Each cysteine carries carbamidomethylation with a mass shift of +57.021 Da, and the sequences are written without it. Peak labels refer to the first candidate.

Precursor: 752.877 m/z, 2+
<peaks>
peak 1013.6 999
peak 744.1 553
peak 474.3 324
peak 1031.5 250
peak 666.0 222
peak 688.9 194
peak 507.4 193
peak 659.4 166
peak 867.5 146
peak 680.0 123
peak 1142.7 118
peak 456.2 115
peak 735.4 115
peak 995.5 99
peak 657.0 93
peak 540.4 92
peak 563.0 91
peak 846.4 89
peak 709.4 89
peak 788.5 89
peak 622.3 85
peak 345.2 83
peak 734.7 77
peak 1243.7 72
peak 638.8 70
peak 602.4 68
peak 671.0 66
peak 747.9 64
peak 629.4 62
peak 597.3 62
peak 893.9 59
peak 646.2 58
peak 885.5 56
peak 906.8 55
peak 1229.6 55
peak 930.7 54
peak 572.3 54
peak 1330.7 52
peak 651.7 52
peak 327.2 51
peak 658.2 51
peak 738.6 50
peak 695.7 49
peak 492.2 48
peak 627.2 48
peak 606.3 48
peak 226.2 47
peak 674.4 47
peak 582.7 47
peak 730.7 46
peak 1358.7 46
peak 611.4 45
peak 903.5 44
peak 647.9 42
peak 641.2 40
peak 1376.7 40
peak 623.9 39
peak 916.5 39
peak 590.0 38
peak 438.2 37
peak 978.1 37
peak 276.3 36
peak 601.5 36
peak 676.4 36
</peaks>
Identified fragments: 276.3 [y2] | 345.2 [b4-H2O] | 456.2 [y4-H2O] | 474.3 [y4] | 492.2 [b5] | 507.4 [y9^2+ or b10-H2O^2+] | 563.0 [y10-H2O^2+] | 602.4 [y5] | 622.3 [y11^2+] | 657.0 [y12-H2O^2+] | 659.4 [y6] | 666.0 [y12^2+] | 680.0 [b13^2+] | 709.4 [y13^2+] | 744.1 [prec-H2O^2+] | 788.5 [y7] | 846.4 [b8] | 885.5 [b9-H2O] | 903.5 [b9] | 916.5 [y8] | 995.5 [y9-H2O] | 1013.6 [y9] | 1031.5 [b10] | 1142.7 [y10] | 1229.6 [b12] | 1243.7 [y11] | 1330.7 [y12] | 1358.7 [b13]
Top candidate: SSSTEPKEGKPTEK
Confidence in the match: 99%
Molecular formula: C62H105N17O26; Intensity explained: 67%; Bond coverage: 12 of 13; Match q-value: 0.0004; From protein: Neurofilament heavy polypeptide (NEFH, A0A6J0UED7); Location: 900-913; Taxon: Pogona vitticeps

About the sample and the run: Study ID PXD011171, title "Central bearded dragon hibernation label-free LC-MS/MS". The sample was obtained from Pogona vitticeps. Protein digestion was performed with trypsin. Instrument used: Orbitrap Fusion Lumos. Fragment tolerance: 0.5 m/z.